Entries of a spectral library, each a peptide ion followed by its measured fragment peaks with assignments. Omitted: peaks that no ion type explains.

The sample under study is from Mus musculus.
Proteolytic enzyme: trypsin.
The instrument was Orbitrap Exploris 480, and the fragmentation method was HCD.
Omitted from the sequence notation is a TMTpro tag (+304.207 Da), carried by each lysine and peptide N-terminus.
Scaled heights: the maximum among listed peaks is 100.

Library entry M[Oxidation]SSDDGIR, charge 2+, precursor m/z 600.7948
<pre>
112.087  11.6 (Imm-R-NH3)
158.093  24.2 (y1-NH3)
175.119  100.0 (y1)
305.214  12.0 (whole tag)
345.225  89.9 (y3)
460.252  35.0 (y4)
568.797  54.2 (precursor-CH4SO²⁺)
662.312  12.8 (y6)
677.344  11.6 (b4-CH4SO)
749.343  8.5 (y7)
792.371  11.6 (b5-CH4SO)
849.394  11.6 (b6-CH4SO)
</pre>
Reliability: 90%

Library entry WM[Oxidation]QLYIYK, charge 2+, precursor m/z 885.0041
<pre>
136.076  19.7 (Imm-Y)
305.214  66.2 (whole tag)
451.320  93.2 (y1)
463.299  69.5 (a1)
491.294  74.0 (b1)
574.332  30.9 (b2-CH4SO)
614.385  100.0 (y2)
638.332  16.3 (b2)
702.391  56.9 (b3-CH4SO)
727.469  53.5 (y3)
766.389  29.8 (b3)
815.476  63.4 (b4-CH4SO)
853.005  51.6 (precursor-CH4SO²⁺)
879.474  26.7 (b4)
890.533  50.2 (y4)
978.539  77.9 (b5-CH4SO)
1003.617  21.2 (y5)
1042.538  24.2 (b5)
1091.623  40.5 (b6-CH4SO)
1131.677  12.9 (y6)
1214.713  24.3 (y7-CH4SO)
1254.684  11.4 (b7-CH4SO)
</pre>
Reliability: 99%

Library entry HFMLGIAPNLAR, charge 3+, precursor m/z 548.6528
<pre>
104.053  11.2 (Imm-M)
110.072  8.9 (Imm-H)
120.081  100.0 (Imm-F)
158.093  3.9 (y1-NH3)
175.119  19.5 (y1)
212.103  14.7 (int PN)
221.640  18.6 (b1²⁺)
229.130  3.9 (y2-NH3)
285.672  5.7 (y5²⁺)
295.175  41.2 (b2²⁺)
305.214  10.5 (whole tag)
325.187  10.4 (int PNL)
360.695  12.7 (b3²⁺)
396.225  6.8 (int IAPN)
414.278  16.2 (a1)
417.237  3.9 (b4²⁺)
442.274  99.7 (b1)
445.749  10.1 (b5²⁺)
456.257  4.6 (y4-NH3)
473.284  7.3 (y4)
553.310  10.1 (y5-NH3)
561.348  6.9 (a2)
570.337  38.4 (y5)
589.343  29.3 (b2)
624.347  4.0 (y6-NH3)
641.374  24.2 (y6)
720.385  10.7 (b3)
754.458  9.0 (y7)
811.480  42.0 (y8)
890.490  5.2 (b5)
924.564  21.3 (y9)
1055.606  5.6 (y10)
</pre>
Reliability: 99%

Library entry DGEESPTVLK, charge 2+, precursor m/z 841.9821
<pre>
298.177  9.9 (int PTV)
305.214  30.9 (whole tag)
420.242  84.0 (b1)
451.321  100.0 (y1)
477.263  10.7 (b2)
564.406  69.4 (y2)
578.312  13.0 (a3)
606.307  42.9 (b3)
663.474  24.1 (y3)
707.356  15.2 (a4)
735.350  68.5 (b4)
794.389  18.9 (a5)
804.373  21.0 (b5-H2O)
822.383  76.3 (b5)
832.974  11.0 (precursor-H2O²⁺)
861.576  71.9 (y5)
948.608  30.2 (y6)
992.488  9.2 (a7)
1002.473  21.1 (b7-H2O)
1020.484  45.1 (b7)
1091.557  18.5 (a8)
1101.541  18.3 (b8-H2O)
1119.553  37.8 (b8)
1232.636  30.6 (b9)
1263.715  15.7 (y9)
</pre>
Reliability: 99%

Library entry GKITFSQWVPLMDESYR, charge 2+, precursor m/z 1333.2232
<pre>
175.119  24.7 (y1)
305.214  19.8 (whole tag)
338.182  9.9 (y2)
362.237  8.5 (b1)
425.215  26.1 (y3)
457.212  9.0 (int PLMD)
536.248  9.5 (y4-H2O)
554.258  79.6 (y4)
669.285  12.4 (y5)
766.544  13.3 (a2)
778.958  9.2 (b8²⁺)
794.539  29.8 (b2)
800.326  8.7 (y6)
907.624  15.3 (b3)
1008.670  12.7 (b4)
1010.463  100.0 (y8)
1109.529  21.8 (y9)
1295.606  13.2 (y10)
1370.831  10.7 (b7)
1510.704  15.9 (y12)
1528.916  12.9 (a8)
1556.905  10.9 (b8)
1655.977  15.3 (b9)
1657.771  11.8 (y13)
1758.819  16.5 (y14)
1871.898  8.7 (y15)
</pre>
Reliability: 99%

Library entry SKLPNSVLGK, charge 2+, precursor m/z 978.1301
<pre>
305.214  32.1 (whole tag)
392.247  13.5 (b1)
451.320  29.8 (y1)
508.342  67.1 (y2)
618.386  11.3 (b6²⁺)
621.427  43.2 (y3)
720.496  10.8 (y4)
782.514  11.6 (y9²⁺)
796.556  16.8 (a2)
806.540  12.8 (b2-H2O)
807.528  15.2 (y5)
824.551  71.5 (b2)
909.640  40.2 (a3)
937.635  91.3 (b3)
1018.624  100.0 (y7)
1131.709  18.1 (y8)
1148.732  14.0 (b5)
1235.763  15.9 (b6)
1306.837  8.7 (a7)
1334.832  21.2 (b7)
1447.914  20.4 (b8)
1504.934  8.6 (b9)
</pre>
Reliability: 99%